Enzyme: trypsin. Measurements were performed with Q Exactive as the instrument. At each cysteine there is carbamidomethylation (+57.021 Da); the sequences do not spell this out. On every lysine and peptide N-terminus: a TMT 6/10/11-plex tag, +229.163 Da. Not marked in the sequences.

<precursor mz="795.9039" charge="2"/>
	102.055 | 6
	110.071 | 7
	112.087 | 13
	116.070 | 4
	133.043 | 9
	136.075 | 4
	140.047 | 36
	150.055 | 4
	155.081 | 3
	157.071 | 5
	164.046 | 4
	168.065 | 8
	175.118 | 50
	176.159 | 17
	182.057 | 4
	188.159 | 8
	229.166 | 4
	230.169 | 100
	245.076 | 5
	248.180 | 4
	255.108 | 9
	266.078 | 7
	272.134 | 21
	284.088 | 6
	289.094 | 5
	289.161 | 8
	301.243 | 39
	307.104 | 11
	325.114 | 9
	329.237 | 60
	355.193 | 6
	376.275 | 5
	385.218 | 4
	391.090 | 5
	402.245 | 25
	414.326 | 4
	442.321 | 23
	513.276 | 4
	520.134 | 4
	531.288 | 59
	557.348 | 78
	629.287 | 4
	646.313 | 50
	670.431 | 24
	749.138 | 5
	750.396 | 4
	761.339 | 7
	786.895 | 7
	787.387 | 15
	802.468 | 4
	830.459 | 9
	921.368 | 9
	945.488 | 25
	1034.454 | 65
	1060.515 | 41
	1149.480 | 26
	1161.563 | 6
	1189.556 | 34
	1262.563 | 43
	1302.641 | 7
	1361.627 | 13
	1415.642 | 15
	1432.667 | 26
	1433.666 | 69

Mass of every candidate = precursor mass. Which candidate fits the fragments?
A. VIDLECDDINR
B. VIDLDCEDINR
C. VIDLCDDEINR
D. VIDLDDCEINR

C, which is VIDLCDDEINR. Ion matches (b and y): 13 for A, 15 for B, 19 for C and 15 for D.

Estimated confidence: 0.99
Labelled peaks: {"175.118": "y1", "289.161": "y2", "402.245": "y3", "531.288": "y4", "646.313": "y5", "761.339": "y6", "921.368": "y7", "1034.454": "y8", "1149.480": "y9", "1262.563": "y10", "329.237": "b1", "442.321": "b2", "557.348": "b3", "670.431": "b4", "830.459": "b5", "945.488": "b6", "1060.515": "b7", "1189.556": "b8", "1302.641": "b9", "272.134": "y2-NH3", "385.218": "y3-NH3", "513.276": "y4-H2O", "629.287": "y5-NH3", "301.243": "a1", "414.326": "a2", "802.468": "a5", "1161.563": "a8", "786.895": "parent-H2O(2+)", "787.387": "parent-NH3(2+)", "245.076": "internal DE", "391.090": "internal CDD", "520.134": "internal CDDE", "102.055": "immonium E", "112.087": "immonium R-NH3", "133.043": "immonium C(cam)", "230.169": "tag ion"}